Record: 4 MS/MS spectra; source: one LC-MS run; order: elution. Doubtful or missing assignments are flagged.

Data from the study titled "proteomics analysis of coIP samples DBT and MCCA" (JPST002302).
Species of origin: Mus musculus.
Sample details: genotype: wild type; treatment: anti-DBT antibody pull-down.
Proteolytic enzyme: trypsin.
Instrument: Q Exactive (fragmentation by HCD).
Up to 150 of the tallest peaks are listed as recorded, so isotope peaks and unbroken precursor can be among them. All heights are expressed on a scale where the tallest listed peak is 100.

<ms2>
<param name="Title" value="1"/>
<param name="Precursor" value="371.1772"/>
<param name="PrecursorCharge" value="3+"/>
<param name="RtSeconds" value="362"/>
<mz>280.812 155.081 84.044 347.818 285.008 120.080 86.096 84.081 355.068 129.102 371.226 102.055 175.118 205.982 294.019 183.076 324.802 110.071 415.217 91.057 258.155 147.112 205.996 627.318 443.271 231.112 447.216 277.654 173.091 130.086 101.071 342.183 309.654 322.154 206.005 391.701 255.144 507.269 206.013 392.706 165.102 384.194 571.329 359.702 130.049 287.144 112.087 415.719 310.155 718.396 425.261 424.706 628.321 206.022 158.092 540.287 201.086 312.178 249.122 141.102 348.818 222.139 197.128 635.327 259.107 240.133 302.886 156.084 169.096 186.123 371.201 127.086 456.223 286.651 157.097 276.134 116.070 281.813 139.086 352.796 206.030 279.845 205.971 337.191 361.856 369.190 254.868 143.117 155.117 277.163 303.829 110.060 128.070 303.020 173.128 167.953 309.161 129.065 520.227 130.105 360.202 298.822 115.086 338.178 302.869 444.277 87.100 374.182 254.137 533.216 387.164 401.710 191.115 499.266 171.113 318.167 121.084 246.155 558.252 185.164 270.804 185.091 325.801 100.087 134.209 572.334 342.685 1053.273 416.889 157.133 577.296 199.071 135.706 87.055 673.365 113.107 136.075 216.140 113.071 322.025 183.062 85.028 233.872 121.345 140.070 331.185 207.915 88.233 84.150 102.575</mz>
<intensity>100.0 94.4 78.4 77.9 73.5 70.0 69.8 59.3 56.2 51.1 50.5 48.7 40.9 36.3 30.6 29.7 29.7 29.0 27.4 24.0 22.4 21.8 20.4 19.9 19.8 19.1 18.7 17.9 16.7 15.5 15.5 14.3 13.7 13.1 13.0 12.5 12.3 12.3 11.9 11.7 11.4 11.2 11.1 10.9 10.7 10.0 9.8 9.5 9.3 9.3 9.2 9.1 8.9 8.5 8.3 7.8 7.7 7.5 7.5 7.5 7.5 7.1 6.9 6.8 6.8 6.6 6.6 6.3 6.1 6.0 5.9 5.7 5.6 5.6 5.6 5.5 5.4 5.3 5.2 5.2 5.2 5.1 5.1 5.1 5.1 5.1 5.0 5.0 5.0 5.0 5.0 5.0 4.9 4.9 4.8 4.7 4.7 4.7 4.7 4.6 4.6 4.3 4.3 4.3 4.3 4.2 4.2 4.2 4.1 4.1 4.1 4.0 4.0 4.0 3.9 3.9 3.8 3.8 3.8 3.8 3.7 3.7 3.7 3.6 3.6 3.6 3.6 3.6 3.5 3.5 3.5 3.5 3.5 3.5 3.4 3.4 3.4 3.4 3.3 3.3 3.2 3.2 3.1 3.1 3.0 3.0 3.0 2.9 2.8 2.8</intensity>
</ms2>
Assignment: EAEFQK(+57.02)M(+15.99)R, 0.75 or anything else, 0.25
What each peak is: 84.044 imm. E-H2O, 101.071 imm. Q, 102.055 a1, 112.087 imm. R-NH3, 120.080 imm. F, 121.084 imm. F isotope, 158.092 y1-NH3, 173.091 a2, 175.118 y1, 183.076 b2-H2O, 201.086 b2, 222.139 y3-CH4SO^2+, 254.137 y3^2+, 258.155 y2-CH4SO, 309.654 y4-NH3^2+, 310.155 y4-NH3^2+ isotope, 318.167 y4^2+, 322.154 y2, 359.702 y5-CH4SO^2+, 360.202 y5-CH4SO^2+ isotope, 391.701 y5^2+, 443.271 y3-CH4SO, 444.277 y3-CH4SO isotope, 447.216 y6-H2O^2+, 456.223 y6^2+, 507.269 y3, 571.329 y4-CH4SO, 572.334 y4-CH4SO isotope, 635.327 y4, 718.396 y5-CH4SO

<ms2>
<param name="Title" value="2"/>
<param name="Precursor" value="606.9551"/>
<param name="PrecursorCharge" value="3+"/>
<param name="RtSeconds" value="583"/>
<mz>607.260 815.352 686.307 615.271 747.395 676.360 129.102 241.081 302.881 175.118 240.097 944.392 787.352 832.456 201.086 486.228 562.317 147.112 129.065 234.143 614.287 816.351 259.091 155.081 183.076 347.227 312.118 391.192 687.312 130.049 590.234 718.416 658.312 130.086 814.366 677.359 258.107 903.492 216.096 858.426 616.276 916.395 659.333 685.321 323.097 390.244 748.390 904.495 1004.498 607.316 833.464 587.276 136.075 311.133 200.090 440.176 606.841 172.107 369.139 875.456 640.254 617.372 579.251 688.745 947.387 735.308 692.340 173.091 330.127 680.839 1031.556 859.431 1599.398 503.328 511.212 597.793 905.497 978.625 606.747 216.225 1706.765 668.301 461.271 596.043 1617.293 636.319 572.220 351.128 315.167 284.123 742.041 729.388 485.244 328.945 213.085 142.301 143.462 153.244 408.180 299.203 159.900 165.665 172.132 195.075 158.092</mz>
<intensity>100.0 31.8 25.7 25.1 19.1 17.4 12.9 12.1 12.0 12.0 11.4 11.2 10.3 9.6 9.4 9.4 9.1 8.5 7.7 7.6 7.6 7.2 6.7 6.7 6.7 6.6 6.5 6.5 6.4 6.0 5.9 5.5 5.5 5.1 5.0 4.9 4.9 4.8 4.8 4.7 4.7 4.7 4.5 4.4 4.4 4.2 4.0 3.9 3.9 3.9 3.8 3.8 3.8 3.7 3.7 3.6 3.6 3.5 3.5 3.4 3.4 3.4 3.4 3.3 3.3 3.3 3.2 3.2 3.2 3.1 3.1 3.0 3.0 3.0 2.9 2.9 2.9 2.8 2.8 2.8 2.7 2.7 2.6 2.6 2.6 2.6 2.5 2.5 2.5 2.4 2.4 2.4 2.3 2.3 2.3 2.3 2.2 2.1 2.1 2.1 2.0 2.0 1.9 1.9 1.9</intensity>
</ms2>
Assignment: RQ(+0.98)AEEAEEQANTNLSK, 0.90
Modifications: deamidation on Q2 | Calculated monoisotopic mass: 1817.8391 Da | Error: +2.4 ppm | Matched intensity: 41%
What each peak is: 129.102 y1-H2O, 130.086 y1-NH3, 147.112 y1, 234.143 y2, 312.118 internal-Q(+0.98)AE-H2O, 315.167 internal-NLS, 330.127 internal-Q(+0.98)AE, 347.227 y3, 408.180 b7^2+, 461.271 y4, 486.228 b4, 562.317 y5, 587.276 a5, 615.271 b5, 616.276 b5 isotope, 658.312 y12-H2O^2+, 659.333 y6-NH3, 668.301 b6-H2O, 676.360 y6, 677.359 y6 isotope, 686.307 b6, 687.312 b6 isotope, 729.388 y7-H2O, 747.395 y7, 787.352 a7, 815.352 b7, 816.351 b7 isotope, 858.426 y8-NH3, 859.431 y8-NH3 isotope, 875.456 y8, 916.395 a8, 944.392 b8, 1004.498 y9

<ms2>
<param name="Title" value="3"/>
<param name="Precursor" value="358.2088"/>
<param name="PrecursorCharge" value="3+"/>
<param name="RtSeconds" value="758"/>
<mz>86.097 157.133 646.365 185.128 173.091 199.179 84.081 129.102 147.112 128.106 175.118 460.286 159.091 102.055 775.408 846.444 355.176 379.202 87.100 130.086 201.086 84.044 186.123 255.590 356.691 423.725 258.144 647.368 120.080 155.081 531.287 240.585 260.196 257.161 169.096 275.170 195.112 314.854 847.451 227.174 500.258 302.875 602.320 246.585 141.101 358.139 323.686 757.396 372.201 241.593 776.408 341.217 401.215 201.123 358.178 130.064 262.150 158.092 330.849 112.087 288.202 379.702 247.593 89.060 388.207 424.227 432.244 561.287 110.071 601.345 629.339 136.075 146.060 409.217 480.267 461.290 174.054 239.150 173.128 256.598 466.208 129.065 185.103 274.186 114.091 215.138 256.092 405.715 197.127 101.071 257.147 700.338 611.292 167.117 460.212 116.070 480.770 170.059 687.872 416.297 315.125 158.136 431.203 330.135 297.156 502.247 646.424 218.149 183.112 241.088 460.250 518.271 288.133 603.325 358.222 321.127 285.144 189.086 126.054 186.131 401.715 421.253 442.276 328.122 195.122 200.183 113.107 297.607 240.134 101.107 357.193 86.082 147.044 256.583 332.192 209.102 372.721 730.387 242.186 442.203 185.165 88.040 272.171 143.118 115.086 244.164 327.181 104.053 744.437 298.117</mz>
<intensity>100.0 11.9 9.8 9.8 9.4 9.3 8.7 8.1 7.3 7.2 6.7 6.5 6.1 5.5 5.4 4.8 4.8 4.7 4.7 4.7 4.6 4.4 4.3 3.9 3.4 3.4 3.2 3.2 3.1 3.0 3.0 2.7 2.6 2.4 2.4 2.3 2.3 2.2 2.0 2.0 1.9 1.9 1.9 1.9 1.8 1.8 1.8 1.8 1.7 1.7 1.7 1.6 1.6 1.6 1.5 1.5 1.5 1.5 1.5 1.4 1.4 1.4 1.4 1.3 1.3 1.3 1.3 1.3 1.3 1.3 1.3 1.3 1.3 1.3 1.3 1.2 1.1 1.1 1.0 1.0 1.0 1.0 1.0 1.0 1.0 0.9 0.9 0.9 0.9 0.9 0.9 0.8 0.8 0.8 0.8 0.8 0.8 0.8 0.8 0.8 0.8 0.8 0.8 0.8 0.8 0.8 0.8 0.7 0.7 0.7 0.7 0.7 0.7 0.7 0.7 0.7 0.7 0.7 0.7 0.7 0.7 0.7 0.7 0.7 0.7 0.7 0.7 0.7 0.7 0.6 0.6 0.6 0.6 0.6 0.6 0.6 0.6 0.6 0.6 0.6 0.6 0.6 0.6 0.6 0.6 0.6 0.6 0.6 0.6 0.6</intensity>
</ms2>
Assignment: ILAEWK(+57.02)QK, 0.90
Modifications: carbamidomethylation on K6 | Calculated monoisotopic mass: 1071.6077 Da | Error: -2.9 ppm | Matched intensity: 65%
What each peak is: 84.044 imm. E-H2O, 84.081 imm. K-NH3, 86.097 imm. L/I, 87.100 imm. L/I isotope, 101.071 imm. Q, 101.107 imm. K, 102.055 imm. E, 129.102 y1-H2O, 130.086 y1-NH3, 147.112 y1, 157.133 internal-LA-CO, 158.136 internal-LA-CO isotope, 159.091 imm. W, 173.091 internal-AE-CO, 185.128 internal-LA, 186.131 internal-LA isotope, 199.179 a2, 200.183 a2 isotope, 201.086 internal-AE, 227.174 b2, 257.161 y2-H2O, 258.144 y2-NH3, 275.170 y2, 323.686 y4^2+, 372.201 internal-WK(+57.02), 379.202 y5-H2O^2+, 379.702 y5-H2O^2+ isotope, 388.207 y5^2+, 423.725 y6^2+, 424.227 y6^2+ isotope, 442.276 y3-H2O, 460.286 y3, 461.290 y3 isotope, 480.267 y7^2+, 480.770 y7^2+ isotope, 500.258 internal-WK(+57.02)Q, 629.339 y4-NH3, 646.365 y4, 647.368 y4 isotope, 757.396 y5-H2O, 775.408 y5, 776.408 y5 isotope, 846.444 y6, 847.451 y6 isotope

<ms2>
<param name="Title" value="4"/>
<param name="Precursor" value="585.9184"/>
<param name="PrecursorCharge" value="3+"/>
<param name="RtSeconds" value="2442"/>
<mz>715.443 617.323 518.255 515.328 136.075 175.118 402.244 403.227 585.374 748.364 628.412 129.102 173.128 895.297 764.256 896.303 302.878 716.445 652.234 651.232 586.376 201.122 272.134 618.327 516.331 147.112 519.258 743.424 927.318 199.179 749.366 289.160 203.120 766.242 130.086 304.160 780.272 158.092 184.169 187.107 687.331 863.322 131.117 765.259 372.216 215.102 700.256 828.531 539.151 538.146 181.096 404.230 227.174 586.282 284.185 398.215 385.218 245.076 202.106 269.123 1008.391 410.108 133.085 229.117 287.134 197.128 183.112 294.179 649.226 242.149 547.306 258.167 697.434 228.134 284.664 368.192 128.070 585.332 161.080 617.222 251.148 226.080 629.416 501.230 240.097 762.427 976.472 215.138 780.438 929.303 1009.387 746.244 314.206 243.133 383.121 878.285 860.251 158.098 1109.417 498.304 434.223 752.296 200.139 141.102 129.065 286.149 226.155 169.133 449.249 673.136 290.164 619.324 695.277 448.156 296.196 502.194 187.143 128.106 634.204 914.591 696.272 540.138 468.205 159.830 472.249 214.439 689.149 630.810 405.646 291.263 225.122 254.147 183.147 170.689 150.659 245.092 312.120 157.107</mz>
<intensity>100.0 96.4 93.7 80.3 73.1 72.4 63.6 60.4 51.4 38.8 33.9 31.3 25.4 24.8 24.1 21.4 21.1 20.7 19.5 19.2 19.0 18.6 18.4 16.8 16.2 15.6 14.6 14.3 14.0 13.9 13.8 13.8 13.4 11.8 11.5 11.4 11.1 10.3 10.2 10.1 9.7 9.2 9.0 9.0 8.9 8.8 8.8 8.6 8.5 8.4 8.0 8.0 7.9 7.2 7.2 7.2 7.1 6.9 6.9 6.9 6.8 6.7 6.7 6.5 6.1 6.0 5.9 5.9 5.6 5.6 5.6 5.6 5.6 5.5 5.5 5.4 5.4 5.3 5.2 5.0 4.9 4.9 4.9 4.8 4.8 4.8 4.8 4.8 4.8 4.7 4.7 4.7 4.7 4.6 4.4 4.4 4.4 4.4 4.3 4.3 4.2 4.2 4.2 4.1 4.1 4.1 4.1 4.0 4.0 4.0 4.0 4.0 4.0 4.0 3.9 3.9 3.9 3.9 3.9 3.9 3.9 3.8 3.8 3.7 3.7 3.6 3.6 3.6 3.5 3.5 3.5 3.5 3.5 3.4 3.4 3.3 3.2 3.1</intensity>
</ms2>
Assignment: LQNEIEDLMVDVER plus an iron(III) ion in place of three protons (+52.911 Da), site not determined, 0.90
What each peak is: 157.107 y1-H2O, 158.092 y1-NH3, 175.118 y1, 225.122 b2-NH3, 242.149 b2, 286.149 y2-H2O, 287.134 y2-NH3, 304.160 y2, 385.218 y3-H2O, 403.227 y3, 404.230 y3 isotope, 501.230 y4-NH3, 518.255 y4, 519.258 y4 isotope, 538.146 b4, 617.323 y5, 618.327 y5 isotope, 634.204 b5-NH3, 651.232 b5, 748.364 y6, 749.366 y6 isotope, 780.272 b6, 895.297 b7, 896.303 b7 isotope, 976.472 y8, 1008.391 b8, 1009.387 b8 isotope